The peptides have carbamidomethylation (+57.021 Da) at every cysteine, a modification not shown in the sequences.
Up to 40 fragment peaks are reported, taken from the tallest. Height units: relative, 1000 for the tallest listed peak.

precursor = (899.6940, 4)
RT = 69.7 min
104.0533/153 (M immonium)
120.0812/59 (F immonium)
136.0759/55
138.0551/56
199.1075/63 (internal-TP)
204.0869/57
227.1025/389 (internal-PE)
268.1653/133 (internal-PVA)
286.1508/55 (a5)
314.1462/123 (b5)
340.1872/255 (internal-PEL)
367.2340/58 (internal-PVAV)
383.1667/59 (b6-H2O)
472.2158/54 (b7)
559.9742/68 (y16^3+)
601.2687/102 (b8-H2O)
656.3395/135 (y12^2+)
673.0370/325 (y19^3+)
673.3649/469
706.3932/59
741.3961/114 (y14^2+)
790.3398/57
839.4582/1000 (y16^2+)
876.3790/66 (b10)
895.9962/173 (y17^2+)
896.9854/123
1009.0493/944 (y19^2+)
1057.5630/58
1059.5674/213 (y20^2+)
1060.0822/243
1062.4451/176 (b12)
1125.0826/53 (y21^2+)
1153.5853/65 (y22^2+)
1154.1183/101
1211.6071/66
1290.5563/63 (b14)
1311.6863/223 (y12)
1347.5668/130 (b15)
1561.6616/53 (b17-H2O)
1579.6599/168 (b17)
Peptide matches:
1. GGAGASAFEQADLN(+0.98)GMTPELPVAVPSGPFRHEGLSK (prob. 90%)
Error: +1.6 ppm | Explained intensity: 80% | Protein: Rho GTPase-activating protein 45 (ARHGAP45, Q92619) | Precursor neutral mass: 3594.747 Da

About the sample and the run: The sample is from Homo sapiens. The sample: strain: Jurkat; extract: K-GG peptide immunoprecipitation; method: SILAC triple labelling (light/medium/heavy), basic reversed-phase fractionation; fraction: basic reversed-phase fraction 8. Fragmentation used: HCD.